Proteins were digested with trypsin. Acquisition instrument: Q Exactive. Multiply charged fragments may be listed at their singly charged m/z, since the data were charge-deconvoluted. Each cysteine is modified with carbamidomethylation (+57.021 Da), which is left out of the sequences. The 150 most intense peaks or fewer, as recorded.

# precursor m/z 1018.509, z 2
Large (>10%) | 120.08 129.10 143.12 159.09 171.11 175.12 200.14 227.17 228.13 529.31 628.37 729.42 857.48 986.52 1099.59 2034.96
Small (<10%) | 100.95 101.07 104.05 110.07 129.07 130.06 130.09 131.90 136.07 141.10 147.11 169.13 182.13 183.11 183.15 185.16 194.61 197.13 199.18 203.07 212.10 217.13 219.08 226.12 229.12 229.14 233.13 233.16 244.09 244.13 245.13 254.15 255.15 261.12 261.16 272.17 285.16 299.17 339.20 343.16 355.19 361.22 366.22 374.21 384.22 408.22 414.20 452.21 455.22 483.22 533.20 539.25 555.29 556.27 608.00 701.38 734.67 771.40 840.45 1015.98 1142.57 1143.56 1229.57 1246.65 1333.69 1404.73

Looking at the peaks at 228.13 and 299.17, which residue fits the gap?
Observed 71.04, residue mass 71.04, matched to alanine (A).

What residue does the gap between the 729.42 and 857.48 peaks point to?
gap=128.06; residue=glutamine (Q); residue mass=128.06

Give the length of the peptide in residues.
20 amino acid residues.

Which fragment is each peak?
175.12 = y1, 361.22 = y3, 529.31 = y5, 628.37 = y6, 729.42 = y7, 857.48 = y8, 986.52 = y9, 1099.59 = y10, 1246.65 = y11, 1333.69 = y12, 1404.73 = y13, 171.11 = b2, 228.13 = b3, 299.17 = b4, 414.20 = b5, 840.45 = y8-NH3, 483.22 = b6-H2O, 143.12 = a2, 200.14 = a3, 129.07 = int GA, 169.13 = int VP-CO, 197.13 = int VP, 203.07 = int DS, 219.08 = int SM, 233.16 = int FI-CO, 244.09 = int GAD, 261.16 = int FI, 343.16 = int VGAD, 355.19 = int VPAS, 101.07 = immonium Q, 104.05 = immonium M, 120.08 = immonium F, 229.14 = b3+i

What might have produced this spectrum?
AVGADSMASFIEQTVPASVR (0.99)

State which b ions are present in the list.
b2, b3, b4 and b5.

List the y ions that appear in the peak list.
y1, y3, y5, y6, y7, y8, y9, y10, y11, y12 and y13.